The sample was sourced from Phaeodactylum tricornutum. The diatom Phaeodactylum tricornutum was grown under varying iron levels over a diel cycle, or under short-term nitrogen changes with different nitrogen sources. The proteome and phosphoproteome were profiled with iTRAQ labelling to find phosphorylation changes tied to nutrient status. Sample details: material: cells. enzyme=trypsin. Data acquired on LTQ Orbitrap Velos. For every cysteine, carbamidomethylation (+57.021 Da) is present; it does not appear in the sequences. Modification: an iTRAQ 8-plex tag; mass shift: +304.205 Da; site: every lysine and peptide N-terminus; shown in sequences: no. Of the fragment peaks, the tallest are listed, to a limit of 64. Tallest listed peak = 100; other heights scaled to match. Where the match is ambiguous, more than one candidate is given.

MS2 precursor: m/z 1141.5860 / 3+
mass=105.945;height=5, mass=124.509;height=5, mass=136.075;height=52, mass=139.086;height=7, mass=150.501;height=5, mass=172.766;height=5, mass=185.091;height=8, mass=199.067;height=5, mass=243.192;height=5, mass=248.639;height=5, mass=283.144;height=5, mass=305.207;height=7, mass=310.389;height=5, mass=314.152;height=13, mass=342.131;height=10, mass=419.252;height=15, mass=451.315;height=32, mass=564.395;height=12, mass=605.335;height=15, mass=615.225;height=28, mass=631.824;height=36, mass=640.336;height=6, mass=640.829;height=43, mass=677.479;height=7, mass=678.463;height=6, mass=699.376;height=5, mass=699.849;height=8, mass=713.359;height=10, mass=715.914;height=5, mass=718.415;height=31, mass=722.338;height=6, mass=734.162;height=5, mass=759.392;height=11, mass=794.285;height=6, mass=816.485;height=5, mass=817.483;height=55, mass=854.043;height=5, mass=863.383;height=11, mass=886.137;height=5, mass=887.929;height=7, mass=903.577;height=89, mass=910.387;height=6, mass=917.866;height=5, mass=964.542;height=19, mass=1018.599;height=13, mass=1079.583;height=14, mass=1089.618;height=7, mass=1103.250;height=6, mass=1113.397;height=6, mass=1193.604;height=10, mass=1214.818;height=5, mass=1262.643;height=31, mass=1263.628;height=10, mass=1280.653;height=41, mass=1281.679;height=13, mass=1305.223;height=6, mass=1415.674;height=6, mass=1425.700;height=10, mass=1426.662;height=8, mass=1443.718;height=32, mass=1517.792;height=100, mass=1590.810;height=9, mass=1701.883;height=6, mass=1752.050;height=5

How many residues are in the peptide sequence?
Number of residues: 24.

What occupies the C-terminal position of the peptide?
The residue is lysine (K).

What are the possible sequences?
NWLVFDNSYFTTIPDESADPELLK, secure, 99%

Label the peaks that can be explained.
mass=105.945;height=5 [unassigned], mass=124.509;height=5 [unassigned], mass=136.075;height=52 [Y immonium], mass=139.086;height=7 [unassigned], mass=150.501;height=5 [unassigned], mass=172.766;height=5 [unassigned], mass=185.091;height=8 [unassigned], mass=199.067;height=5 [unassigned], mass=243.192;height=5 [unassigned], mass=248.639;height=5 [unassigned], mass=283.144;height=5 [unassigned], mass=305.207;height=7 [unassigned], mass=310.389;height=5 [unassigned], mass=314.152;height=13 [unassigned], mass=342.131;height=10 [unassigned], mass=419.252;height=15 [b1], mass=451.315;height=32 [y1], mass=564.395;height=12 [y2], mass=605.335;height=15 [b2], mass=615.225;height=28 [int PDESAD], mass=631.824;height=36 [unassigned], mass=640.336;height=6 [unassigned], mass=640.829;height=43 [unassigned], mass=677.479;height=7 [y3], mass=678.463;height=6 [unassigned], mass=699.376;height=5 [unassigned], mass=699.849;height=8 [unassigned], mass=713.359;height=10 [unassigned], mass=715.914;height=5 [unassigned], mass=718.415;height=31 [b3], mass=722.338;height=6 [unassigned], mass=734.162;height=5 [unassigned], mass=759.392;height=11 [y11++], mass=794.285;height=6 [unassigned], mass=816.485;height=5 [unassigned], mass=817.483;height=55 [b4], mass=854.043;height=5 [unassigned], mass=863.383;height=11 [unassigned], mass=886.137;height=5 [unassigned], mass=887.929;height=7 [unassigned], mass=903.577;height=89 [y5], mass=910.387;height=6 [unassigned], mass=917.866;height=5 [unassigned], mass=964.542;height=19 [b5], mass=1018.599;height=13 [y6], mass=1079.583;height=14 [b6], mass=1089.618;height=7 [y7], mass=1103.250;height=6 [unassigned], mass=1113.397;height=6 [unassigned], mass=1193.604;height=10 [b7], mass=1214.818;height=5 [unassigned], mass=1262.643;height=31 [b8-H2O], mass=1263.628;height=10 [b8-NH3], mass=1280.653;height=41 [b8], mass=1281.679;height=13 [unassigned], mass=1305.223;height=6 [unassigned], mass=1415.674;height=6 [unassigned], mass=1425.700;height=10 [b9-H2O], mass=1426.662;height=8 [b9-NH3], mass=1443.718;height=32 [b9], mass=1517.792;height=100 [y11], mass=1590.810;height=9 [b10], mass=1701.883;height=6 [unassigned], mass=1752.050;height=5 [unassigned]